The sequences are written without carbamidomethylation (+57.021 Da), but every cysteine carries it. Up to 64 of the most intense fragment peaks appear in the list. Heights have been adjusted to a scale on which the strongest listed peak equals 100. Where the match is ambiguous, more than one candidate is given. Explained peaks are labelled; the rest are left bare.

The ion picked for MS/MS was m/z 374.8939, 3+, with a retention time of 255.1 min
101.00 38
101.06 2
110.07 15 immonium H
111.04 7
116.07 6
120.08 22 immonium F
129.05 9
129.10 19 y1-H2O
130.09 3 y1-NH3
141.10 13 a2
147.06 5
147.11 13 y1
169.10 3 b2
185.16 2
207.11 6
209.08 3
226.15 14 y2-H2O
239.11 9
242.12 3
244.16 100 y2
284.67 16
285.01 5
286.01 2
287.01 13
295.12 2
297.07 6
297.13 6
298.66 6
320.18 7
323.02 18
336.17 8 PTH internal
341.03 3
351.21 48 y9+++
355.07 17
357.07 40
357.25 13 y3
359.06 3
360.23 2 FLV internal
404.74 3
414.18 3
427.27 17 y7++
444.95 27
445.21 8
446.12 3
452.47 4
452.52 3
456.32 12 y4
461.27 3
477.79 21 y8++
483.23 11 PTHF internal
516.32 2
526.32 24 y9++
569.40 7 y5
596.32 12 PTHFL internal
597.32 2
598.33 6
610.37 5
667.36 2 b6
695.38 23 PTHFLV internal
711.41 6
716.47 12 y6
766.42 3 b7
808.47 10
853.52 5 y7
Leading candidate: APTHFLVIPK
Match confidence: secure
Lower-ranked matches: nothing close
Chemical formula: C55H87N13O12
Precursor error: +0.1 ppm
Source protein: Adenosine 5'-monophosphoramidase HINT1 (HINT1, P49773)
Position in protein: 48-57
Observed mass: 1121.660 Da

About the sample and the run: Sample organism: Homo sapiens. Kinase enrichment with multidrug inhibitor beads (MIB), tryptic digestion, LC-MS/MS on a 2 m monolithic silica-C18 column with a Q Exactive, data-dependent acquisition. Sample details: extract: multidrug inhibitor bead kinase enrichment; method: 2 m monolithic silica-C18 column, Q Exactive. Spectra were acquired by HCD fragmentation.